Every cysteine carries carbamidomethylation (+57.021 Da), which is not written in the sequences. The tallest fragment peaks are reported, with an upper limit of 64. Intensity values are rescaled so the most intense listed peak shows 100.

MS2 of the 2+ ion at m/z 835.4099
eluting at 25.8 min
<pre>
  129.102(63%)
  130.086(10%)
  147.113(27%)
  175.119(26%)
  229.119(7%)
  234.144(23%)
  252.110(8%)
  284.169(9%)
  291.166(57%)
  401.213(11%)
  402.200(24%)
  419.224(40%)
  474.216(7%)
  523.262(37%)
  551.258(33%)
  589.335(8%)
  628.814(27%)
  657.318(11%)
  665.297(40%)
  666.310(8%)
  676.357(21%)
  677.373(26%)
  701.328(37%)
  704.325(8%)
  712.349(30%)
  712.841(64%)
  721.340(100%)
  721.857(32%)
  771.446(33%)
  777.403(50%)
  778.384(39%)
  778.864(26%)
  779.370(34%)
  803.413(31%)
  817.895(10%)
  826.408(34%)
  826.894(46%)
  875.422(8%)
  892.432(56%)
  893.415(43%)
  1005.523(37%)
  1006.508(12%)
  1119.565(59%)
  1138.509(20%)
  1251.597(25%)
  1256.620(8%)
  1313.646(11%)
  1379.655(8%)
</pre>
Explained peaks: 129.102 -> y(1)-H2O, 130.086 -> y(1)-NH3, 147.113 -> y(1), 229.119 -> b(2), 234.144 -> y(2), 252.110 -> int(HN), 291.166 -> y(3), 401.213 -> y(4)-H2O, 402.200 -> y(4)-NH3, 419.224 -> y(4), 523.262 -> a(5), 551.258 -> b(5), 589.335 -> y(6), 628.814 -> y(12)^2, 657.318 -> y(13)^2, 665.297 -> b(6), 676.357 -> y(7), 712.349 -> y(14)-H2O^2, 712.841 -> y(14)-NH3^2, 777.403 -> y(8), 778.384 -> b(7), 778.864 -> y(15)^2, 779.370 -> y(15)^2 13C, 826.408 -> precursor-H2O^2, 826.894 -> precursor-NH3^2, 875.422 -> y(9)-NH3, 892.432 -> y(9), 893.415 -> b(8), 1005.523 -> y(10), 1119.565 -> y(11), 1138.509 -> b(11), 1251.597 -> b(12), 1256.620 -> y(12), 1313.646 -> y(13), 1379.655 -> b(13)
ID: IDQGHNIDTSGIQGSK [99%]
Modifications: none | Elemental formula: C68H112N22O27 | Calculated mass: 1668.8067 Da | Precursor error: -0.9 ppm | Intensity explained: 75% | Organism: Nasonia vitripennis | Measured neutral mass: 1668.805 Da

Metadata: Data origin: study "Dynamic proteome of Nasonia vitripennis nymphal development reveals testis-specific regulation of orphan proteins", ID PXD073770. The origin of the sample is Nasonia vitripennis. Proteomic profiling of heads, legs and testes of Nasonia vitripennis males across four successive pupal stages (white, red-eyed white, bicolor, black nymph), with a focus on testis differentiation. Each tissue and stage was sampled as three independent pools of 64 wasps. The peptides result from digestion with trypsin. Spectra were acquired on Q Exactive HF.